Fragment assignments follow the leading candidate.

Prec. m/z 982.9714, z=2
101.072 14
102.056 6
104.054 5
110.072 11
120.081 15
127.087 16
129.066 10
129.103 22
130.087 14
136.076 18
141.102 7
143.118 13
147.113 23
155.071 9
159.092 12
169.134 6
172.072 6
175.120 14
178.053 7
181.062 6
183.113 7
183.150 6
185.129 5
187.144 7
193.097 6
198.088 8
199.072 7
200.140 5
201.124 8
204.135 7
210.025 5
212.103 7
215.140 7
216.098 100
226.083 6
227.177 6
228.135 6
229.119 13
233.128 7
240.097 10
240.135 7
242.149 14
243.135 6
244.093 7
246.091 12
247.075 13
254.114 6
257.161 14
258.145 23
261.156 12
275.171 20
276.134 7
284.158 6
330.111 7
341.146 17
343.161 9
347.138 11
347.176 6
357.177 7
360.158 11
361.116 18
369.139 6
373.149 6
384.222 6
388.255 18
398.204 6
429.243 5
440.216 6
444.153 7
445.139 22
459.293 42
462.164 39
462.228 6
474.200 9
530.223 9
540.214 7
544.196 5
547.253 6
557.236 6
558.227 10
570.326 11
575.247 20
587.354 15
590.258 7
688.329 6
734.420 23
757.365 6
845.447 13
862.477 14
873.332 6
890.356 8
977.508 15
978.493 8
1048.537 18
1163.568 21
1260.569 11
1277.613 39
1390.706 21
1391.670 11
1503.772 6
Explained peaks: immonium Q = 101.072 | immonium M = 104.054 | immonium F = 120.081 | y1-H2O = 129.103 | y1-NH3 = 130.087 | y1 = 147.113 | int. AL = 185.129 | b2-H2O = 198.088 | b2-NH3 = 199.072 | int. LN-CO = 200.140 | int. DL-CO = 201.124 | b2 = 216.098 | int. LL = 227.177 | int. LN = 228.135 | int. DL = 229.119 | int. LQ = 242.149 | int. DQ = 244.093 | int. NM = 246.091 | int. MD = 247.075 | y2-H2O = 257.161 | y2-NH3 = 258.145 | y2 = 275.171 | int. QF = 276.134 | b3-NH3 = 330.111 | int. LND = 343.161 | b3 = 347.138 | int. MDL = 360.158 | int. NMD = 361.116 | y3 = 388.255 | b4-H2O = 444.153 | b4-NH3 = 445.139 | y4 = 459.293 | b4 = 462.164 | int. NMDL = 474.200 | a5 = 547.253 | b5-H2O = 557.236 | b5-NH3 = 558.227 | y5-NH3 = 570.326 | b5 = 575.247 | y5 = 587.354 | b6 = 688.329 | y6 = 734.420 | y7-NH3 = 845.447 | y7 = 862.477 | y8 = 977.508 | y9 = 1048.537 | y10 = 1163.568 | y11 = 1277.613 | y12 = 1390.706 | y13 = 1503.772
Peptide: TNMDLLNDADQFQALQK
Estimated confidence: firm, 99%
Elemental formula: C83H133N23O30S | Monoisotopic mass: 1963.9309 Da | Mass error: -1.4 ppm | Bonds covered: 15 of 16 | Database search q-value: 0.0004 | Residues whose order the peaks leave open: T1-N2

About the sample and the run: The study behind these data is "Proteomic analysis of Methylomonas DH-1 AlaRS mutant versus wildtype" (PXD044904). Material from Methylomonas sp. was analysed. Experimental condition: strain: DH-1; material: cells; medium: nitrate mineral salts medium with 20% methane. The digest was prepared with trypsin. Fragmentation: HCD; instrument: Q Exactive Plus.